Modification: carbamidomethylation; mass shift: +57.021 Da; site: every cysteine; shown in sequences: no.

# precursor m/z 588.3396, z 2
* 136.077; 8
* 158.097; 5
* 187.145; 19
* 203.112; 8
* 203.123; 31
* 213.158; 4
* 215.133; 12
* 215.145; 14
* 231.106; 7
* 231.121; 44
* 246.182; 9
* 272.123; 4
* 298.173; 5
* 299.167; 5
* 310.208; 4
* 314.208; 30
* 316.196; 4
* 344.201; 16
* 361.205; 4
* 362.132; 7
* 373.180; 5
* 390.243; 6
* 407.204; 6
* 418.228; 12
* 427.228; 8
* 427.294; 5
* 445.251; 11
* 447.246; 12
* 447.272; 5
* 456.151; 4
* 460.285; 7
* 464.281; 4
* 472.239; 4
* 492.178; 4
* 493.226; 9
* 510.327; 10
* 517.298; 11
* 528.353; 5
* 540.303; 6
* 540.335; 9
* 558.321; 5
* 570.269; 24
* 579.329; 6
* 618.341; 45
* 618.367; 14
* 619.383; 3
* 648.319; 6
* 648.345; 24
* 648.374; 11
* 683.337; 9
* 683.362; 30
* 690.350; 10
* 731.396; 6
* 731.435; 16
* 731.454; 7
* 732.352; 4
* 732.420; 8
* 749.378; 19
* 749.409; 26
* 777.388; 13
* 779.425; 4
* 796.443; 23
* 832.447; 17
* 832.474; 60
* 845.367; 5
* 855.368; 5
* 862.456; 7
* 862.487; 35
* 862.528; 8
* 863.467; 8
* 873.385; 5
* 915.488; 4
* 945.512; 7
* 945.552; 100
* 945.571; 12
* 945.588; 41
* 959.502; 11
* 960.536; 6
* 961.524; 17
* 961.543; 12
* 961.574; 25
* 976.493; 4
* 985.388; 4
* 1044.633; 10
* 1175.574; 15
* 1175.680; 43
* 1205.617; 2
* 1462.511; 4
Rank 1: MVITITVGDVK (prob. 99%)
Calculated mass: 1174.6631 Da
Error: +1.3 ppm
Matched intensity: 25%
Stretches of unproven order: V10-K11
Ion assignments: 203.123: a2+; 246.182: y2+; 272.123: VGD internal; 314.208: VIT internal; 344.201: b3+; 361.205: y3+; 418.228: y4+; 427.294: VITI internal; 445.251: b4+; 464.281: y9-H2O++; 517.298: y5+; 558.321: b5+; 579.329: prec-H2O++; 618.341: y6+; 731.435: y7+; 832.474: y8+; 945.571: y9+; 1044.633: y10+

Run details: Organism of origin: Fasciola hepatica. Conditions of this sample: material: extracellular vesicles from excretory-secretory products; time: adult stage, 5 h culture; extract: gravity flow dialysis isolation. Digestion: trypsin.